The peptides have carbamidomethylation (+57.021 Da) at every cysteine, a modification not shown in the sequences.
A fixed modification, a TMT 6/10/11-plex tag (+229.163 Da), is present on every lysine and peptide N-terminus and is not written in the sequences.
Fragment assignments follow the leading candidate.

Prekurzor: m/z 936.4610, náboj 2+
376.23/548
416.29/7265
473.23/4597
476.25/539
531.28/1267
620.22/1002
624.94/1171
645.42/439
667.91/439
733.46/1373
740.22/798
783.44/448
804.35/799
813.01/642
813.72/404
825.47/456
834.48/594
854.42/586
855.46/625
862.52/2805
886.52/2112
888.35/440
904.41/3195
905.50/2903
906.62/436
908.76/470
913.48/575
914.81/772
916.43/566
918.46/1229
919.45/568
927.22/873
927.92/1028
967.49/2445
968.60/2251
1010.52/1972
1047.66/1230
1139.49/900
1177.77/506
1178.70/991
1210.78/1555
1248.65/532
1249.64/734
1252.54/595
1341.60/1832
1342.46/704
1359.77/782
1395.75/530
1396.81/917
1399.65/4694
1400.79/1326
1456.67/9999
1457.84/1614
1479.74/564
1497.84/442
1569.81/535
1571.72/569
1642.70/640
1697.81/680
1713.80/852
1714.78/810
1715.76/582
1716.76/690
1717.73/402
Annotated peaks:
y3	416.29
b3	473.23
y4	531.28
b4	620.22
y5-NH3	645.42
b5	733.46
y6	825.47
a6	834.48
b6	862.52
b7-NH3	916.43
precursor-H2O 2+	927.22
y8	1010.52
b8	1047.66
y9	1139.49
b9	1210.78
y10	1252.54
b10	1341.60
b10 iso1	1342.46
y11	1399.65
y11 iso1	1400.79
b11	1456.67
b11 iso1	1457.84
b12	1569.81
y13	1571.72
b13	1697.81
Sequence: AGDFLEANYMN(deam)LQR (99%)
Formula: C79[13C]4H127N20[15N]O26S
Monoisotopic mass: 1870.9086 Da
Precursor error: -0.6 ppm
Bond coverage: 11 of 13
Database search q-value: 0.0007
Observed mass: 1870.907 Da

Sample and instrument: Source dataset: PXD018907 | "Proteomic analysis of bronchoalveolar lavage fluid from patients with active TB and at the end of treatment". Taxonomy: Homo sapiens. The sample: material: bronchoalveolar lavage fluid supernatant; mixed groups: active TB pretreatment and end of treatment in one TMT set; extract: albumin and IgG depleted, C18 StageTip fractionated peptides; fraction: fraction 3. Proteolysis: trypsin. Instrument: Orbitrap Fusion Lumos, CID. Low-resolution MS/MS; allow 0.5 m/z on fragment masses.